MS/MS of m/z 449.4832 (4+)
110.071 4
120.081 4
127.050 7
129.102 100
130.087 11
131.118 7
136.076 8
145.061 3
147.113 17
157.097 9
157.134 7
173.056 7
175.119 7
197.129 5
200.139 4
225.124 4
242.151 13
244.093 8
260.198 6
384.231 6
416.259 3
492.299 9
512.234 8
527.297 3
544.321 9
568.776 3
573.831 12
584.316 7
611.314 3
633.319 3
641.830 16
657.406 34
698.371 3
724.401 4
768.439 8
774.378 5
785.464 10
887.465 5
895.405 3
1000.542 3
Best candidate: GVGDAIN[Deamidated]NGRDHSIQIK [0.75]; or GVGDAINN[Deamidated]GRDHSIQIK [0.15]
Source protein: Laminin subunit alpha-3 (LAMA3, Q16787); Location: 2669-2685
Peak labels under the best match: 147.113 is y1 +K | 260.198 is y2 +I | 527.297 is y9 2+ | 584.316 is y10 2+ +N | 641.830 is y11 2+ +N[Deamidated] | 698.371 is y12 2+ +I | 157.097 is b2 +GV | 130.087 is y1-NH3 | 633.319 is y11-NH3 2+ | 129.102 is a2 | 145.061 is int. GD-CO | 173.056 is int. GD | 242.151 is int. IQ | 244.093 is int. GDA | 110.071 is imm. H

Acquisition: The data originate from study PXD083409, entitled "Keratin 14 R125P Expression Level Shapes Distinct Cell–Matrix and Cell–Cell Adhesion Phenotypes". organism=Homo sapiens. Experimental condition: material: integrin adhesion complexes from keratinocytes; time: 72 h culture; extract: DTBP-crosslinked integrin adhesion complex isolation, in-gel trypsin digestion. Digested with trypsin. Instrument | Q Exactive HF.